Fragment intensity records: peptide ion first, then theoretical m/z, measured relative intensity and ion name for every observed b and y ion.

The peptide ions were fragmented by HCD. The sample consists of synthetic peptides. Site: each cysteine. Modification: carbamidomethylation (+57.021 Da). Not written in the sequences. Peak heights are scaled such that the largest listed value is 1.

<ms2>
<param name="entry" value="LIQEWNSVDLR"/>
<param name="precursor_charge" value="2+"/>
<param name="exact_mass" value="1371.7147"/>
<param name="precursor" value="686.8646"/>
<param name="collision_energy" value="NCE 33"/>
<mz>175.1190 227.1754 288.2030 355.2340 403.2299 484.2766 502.2984 573.7805 589.3304 670.3559 703.3734 889.4526 1018.4952 1146.5538 1259.6378</mz>
<intensity>0.14 0.23 1.00 0.17 0.18 0.08 0.08 0.02 0.22 0.01 0.33 0.44 0.36 0.33 0.01</intensity>
<assignment>"y1" "b2" "y2" "b3" "y3" "b4" "y4" "y9++" "y5" "b5" "y6" "y7" "y8" "y9" "y10"</assignment>
</ms2>

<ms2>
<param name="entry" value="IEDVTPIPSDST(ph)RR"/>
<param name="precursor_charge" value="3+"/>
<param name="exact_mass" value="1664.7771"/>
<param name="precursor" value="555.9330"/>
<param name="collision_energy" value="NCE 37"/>
<mz>175.1190 243.1339 331.2201 358.1609 449.6926 554.7610 558.2770 599.2661 605.2848 898.3778 1108.5146</mz>
<intensity>0.88 0.90 0.14 0.87 1.00 0.14 0.11 0.33 0.13 0.86 0.19</intensity>
<assignment>"y1" "b2" "y2" "b3" "y7++" "y9++" "b5" "y4" "y10++" "y7" "y9"</assignment>
</ms2>

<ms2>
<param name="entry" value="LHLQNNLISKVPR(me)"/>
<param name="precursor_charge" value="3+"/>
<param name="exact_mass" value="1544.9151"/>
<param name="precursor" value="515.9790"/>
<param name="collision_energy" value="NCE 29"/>
<mz>189.1346 251.1503 257.1790 286.1874 300.6950 357.2371 360.6930 364.2343 385.2558 413.7791 417.2350 492.2929 513.3508 527.8220 591.8513 600.3828 606.3358 630.8748 648.3933 713.4669 716.9228 720.3787 826.5509 833.4628 940.5938 946.5469 1054.6367</mz>
<intensity>0.04 0.56 0.01 0.13 0.15 0.09 0.19 0.13 0.20 0.02 0.10 0.04 0.14 0.07 0.20 0.98 0.07 0.02 1.00 0.43 0.05 0.41 0.06 0.31 0.01 0.03 0.06</intensity>
<assignment>"y1" "b2" "y4++" "y2" "y5++" "y6++" "b6++" "b3" "y3" "y7++" "b7++" "b4" "y4" "y9++" "y10++" "y5" "b5" "b11++" "y11++" "y6" "y12++" "b6" "y7" "b7" "y8" "b8" "y9"</assignment>
</ms2>

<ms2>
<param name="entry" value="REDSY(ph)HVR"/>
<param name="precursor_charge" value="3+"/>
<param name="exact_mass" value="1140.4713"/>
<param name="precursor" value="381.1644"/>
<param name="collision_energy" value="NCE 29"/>
<mz>175.1190 206.1268 274.1874 286.1510 327.6416 371.1576 401.1779 411.2463 434.6529 488.2100 654.2759 731.2396</mz>
<intensity>0.80 0.59 1.00 0.17 0.12 0.34 0.63 0.66 0.20 0.51 0.10 0.11</intensity>
<assignment>"y1" "y3++" "y2" "b2" "y4++" "y5++" "b3" "y3" "b6++" "b4" "y4" "b5"</assignment>
</ms2>

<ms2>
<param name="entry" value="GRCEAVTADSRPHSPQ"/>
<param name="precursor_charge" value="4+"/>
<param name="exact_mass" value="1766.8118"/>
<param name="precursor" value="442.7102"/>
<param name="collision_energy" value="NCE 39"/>
<mz>147.0764 214.1299 244.1292 287.6237 331.1612 337.1580 374.1605 404.7067 497.7387 503.2031 548.2625 565.2729 574.2402 673.3086 721.3740 808.4060 923.4330 994.4701 1095.5178</mz>
<intensity>0.59 0.16 1.00 0.03 0.12 0.03 0.17 0.05 0.04 0.63 0.13 0.16 0.62 0.06 0.04 0.17 0.13 0.06 0.03</intensity>
<assignment>"y1" "b2" "y2" "b5++" "y3" "b6++" "b3" "y7++" "y9++" "b4" "y10++" "y5" "b5" "b6" "y6" "y7" "y8" "y9" "y10"</assignment>
</ms2>

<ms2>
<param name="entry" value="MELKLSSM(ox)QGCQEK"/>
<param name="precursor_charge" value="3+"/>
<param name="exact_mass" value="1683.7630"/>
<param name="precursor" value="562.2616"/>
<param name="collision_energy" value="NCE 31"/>
<mz>147.1128 261.0904 276.1554 374.1744 375.1660 404.2140 448.6837 468.7301 502.2694 561.2701 564.2446 592.2578 615.3535 621.2661 656.3052 702.3855 712.8472 749.3246 777.3685 789.4175 896.3600 936.4529 983.3921 1070.4241 1183.5082</mz>
<intensity>0.33 0.57 0.13 0.06 0.06 0.10 0.05 0.04 0.02 0.03 0.21 0.04 0.03 1.00 0.39 0.05 0.81 0.46 0.52 0.09 0.05 0.08 0.10 0.22 0.17</intensity>
<assignment>"y1" "b2" "y2" "b3" "y6++" "y3" "y7++" "b8++" "b4" "b10++" "y4" "y10++" "b5" "y5" "y11++" "b6" "y12++" "y6" "y13++" "b7" "y7" "b8" "y8" "y9" "y10"</assignment>
</ms2>

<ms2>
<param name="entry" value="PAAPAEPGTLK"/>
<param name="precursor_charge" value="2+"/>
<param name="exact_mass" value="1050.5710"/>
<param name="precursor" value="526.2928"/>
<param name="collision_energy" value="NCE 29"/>
<mz>147.1128 169.0972 240.1343 260.1969 337.1870 406.7292 442.2478 515.3188 537.2667 644.3614 691.3409 715.3985 812.4512 883.4883 954.5255</mz>
<intensity>0.08 0.68 0.51 0.03 0.02 0.26 0.12 0.45 0.04 0.07 0.02 0.10 1.00 0.44 0.25</intensity>
<assignment>"y1" "b2" "b3" "y2" "b4" "y8++" "y9++" "y5" "b6" "y6" "b8" "y7" "y8" "y9" "y10"</assignment>
</ms2>

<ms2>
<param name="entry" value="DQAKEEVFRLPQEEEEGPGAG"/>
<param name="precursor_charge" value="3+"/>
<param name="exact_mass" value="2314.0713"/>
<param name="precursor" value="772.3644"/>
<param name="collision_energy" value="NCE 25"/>
<mz>147.0764 204.0979 244.0928 301.1506 315.1299 358.1721 487.2147 552.2776 572.2675 608.8196 657.3461 721.3754 785.8966 800.3785 850.4179 914.9392 947.4469 979.4605 1007.9713 1085.0084 1099.4539 1216.6321</mz>
<intensity>0.10 0.01 0.05 0.46 0.03 0.27 0.05 0.13 0.02 0.18 0.02 0.22 0.25 0.02 0.27 0.36 0.02 0.62 1.00 0.47 0.02 0.05</intensity>
<assignment>"y2" "y3" "b2" "y4" "b3" "y5" "y6" "b9++" "b5" "b10++" "b11++" "b12++" "b13++" "b7" "b14++" "b15++" "b8" "b16++" "b17++" "b19++" "y11" "b10"</assignment>
</ms2>

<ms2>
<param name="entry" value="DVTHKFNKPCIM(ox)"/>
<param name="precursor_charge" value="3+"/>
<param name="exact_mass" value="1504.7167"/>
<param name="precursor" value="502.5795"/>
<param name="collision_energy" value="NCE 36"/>
<mz>166.0532 215.1026 279.1373 316.1503 439.1680 453.2092 485.7589 527.2646 536.2207 581.3042 595.7941 646.3179 664.3157 670.8427 778.3586 925.4270 1053.5220</mz>
<intensity>1.00 0.52 0.20 0.04 0.08 0.08 0.08 0.20 0.56 0.12 0.40 0.76 0.12 0.12 0.12 0.24 0.20</intensity>
<assignment>"y1" "b2" "y2" "b3" "y3" "b4" "b8++" "y8++" "y4" "b5" "y9++" "y10++" "y5" "b11++" "y6" "y7" "y8"</assignment>
</ms2>

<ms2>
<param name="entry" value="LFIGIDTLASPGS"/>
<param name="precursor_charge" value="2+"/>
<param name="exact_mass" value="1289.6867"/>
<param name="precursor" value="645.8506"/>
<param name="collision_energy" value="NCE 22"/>
<mz>106.0499 260.1241 261.1598 347.1561 374.2438 418.1932 431.2653 531.2773 544.3494 632.3250 659.3763 747.3519 760.4240 873.5081 917.4575 944.5452 1030.5415 1031.5771</mz>
<intensity>0.03 1.00 0.14 0.32 0.04 0.04 0.07 0.07 0.07 0.02 0.02 0.06 0.07 0.05 0.04 0.11 0.05 0.19</intensity>
<assignment>"y1" "y3" "b2" "y4" "b3" "y5" "b4" "y6" "b5" "y7" "b6" "y8" "b7" "b8" "y10" "b9" "y11" "b10"</assignment>
</ms2>

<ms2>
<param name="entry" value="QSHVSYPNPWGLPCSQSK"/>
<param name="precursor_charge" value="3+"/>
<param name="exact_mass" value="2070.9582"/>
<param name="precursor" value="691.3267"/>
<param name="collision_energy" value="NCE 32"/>
<mz>147.1128 234.1448 353.1568 353.6631 362.2034 400.1903 410.2051 449.2354 452.2252 457.2118 505.7382 539.2573 580.2819 609.2661 627.2885 702.3206 706.3188 799.3734 819.4029 876.4244 913.4163 1062.5037 1159.5564</mz>
<intensity>0.03 0.04 0.07 0.14 0.02 0.04 0.01 0.09 0.08 0.06 0.04 0.06 0.14 0.08 0.03 0.26 1.00 0.02 0.11 0.56 0.32 0.14 0.13</intensity>
<assignment>"y1" "y2" "b3" "y6++" "y3" "b7++" "y7++" "y4" "b4" "b8++" "b9++" "b5" "y10++" "y5" "b11++" "b6" "y6" "b7" "y7" "y8" "b8" "y9" "y10"</assignment>
</ms2>

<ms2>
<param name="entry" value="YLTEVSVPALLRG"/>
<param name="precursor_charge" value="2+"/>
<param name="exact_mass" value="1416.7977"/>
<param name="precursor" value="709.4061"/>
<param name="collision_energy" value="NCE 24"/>
<mz>232.1404 277.1547 345.2245 378.2024 458.3085 507.2449 529.3456 571.3324 606.3134 626.3984 627.8745 671.8901 693.3454 725.4669 792.4138 812.4988 911.5673 1040.6099 1141.6576</mz>
<intensity>0.03 0.27 0.03 0.12 0.02 0.15 0.01 0.09 0.18 1.00 0.01 0.01 0.06 0.17 0.05 0.74 0.26 0.13 0.27</intensity>
<assignment>"y2" "b2" "y3" "b3" "y4" "b4" "y5" "y11++" "b5" "y6" "y12++" "b12++" "b6" "y7" "b7" "y8" "y9" "y10" "y11"</assignment>
</ms2>